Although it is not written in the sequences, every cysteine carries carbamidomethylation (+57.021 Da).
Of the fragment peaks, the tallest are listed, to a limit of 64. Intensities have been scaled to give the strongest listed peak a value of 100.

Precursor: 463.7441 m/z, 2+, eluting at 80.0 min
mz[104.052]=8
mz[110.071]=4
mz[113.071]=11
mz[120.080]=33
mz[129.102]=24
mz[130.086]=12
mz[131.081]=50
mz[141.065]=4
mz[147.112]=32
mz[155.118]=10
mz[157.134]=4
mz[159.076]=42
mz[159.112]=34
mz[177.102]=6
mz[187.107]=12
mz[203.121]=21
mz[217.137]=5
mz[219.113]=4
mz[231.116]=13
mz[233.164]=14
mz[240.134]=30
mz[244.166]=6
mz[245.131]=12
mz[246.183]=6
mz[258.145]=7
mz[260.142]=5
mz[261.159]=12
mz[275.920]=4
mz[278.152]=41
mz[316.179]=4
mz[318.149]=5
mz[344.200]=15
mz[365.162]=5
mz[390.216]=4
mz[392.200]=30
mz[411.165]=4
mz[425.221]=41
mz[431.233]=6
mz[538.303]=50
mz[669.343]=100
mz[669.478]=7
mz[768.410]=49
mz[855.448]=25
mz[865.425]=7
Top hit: ASVMLFMK [firm]
Mods: none; Molecular formula: C42H71N9O10S2; Calculated mass: 925.4765 Da; Precursor mass error: -3.1 ppm; Residues whose order the peaks leave open: none
Fragment annotation:
104.05: imm. M
120.08: imm. F
129.10: y1-H2O
130.09: y1-NH3
131.08: a2
141.07: b2-H2O
147.11: y1
159.08: b2
159.11: int SV-CO
187.11: int SV
203.12: int VM-CO
217.14: int ML-CO
231.12: int VM
233.16: int LF-CO
240.13: b3-H2O
245.13: int ML
258.15: b3
260.14: y2-H2O
261.16: int LF
278.15: y2
318.15: int SVM
344.20: int VML
392.20: int MLF
425.22: y3
431.23: int SVML
538.30: y4
669.34: y5
768.41: y6
855.45: y7

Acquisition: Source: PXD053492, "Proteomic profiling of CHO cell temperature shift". In terms of species, the sample is from Cricetulus griseus. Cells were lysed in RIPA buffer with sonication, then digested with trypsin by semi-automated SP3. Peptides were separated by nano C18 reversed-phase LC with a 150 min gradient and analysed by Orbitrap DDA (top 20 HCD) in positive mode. Proteins were proteolysed with trypsin. Mass spectrometer Orbitrap Eclipse, fragmentation HCD.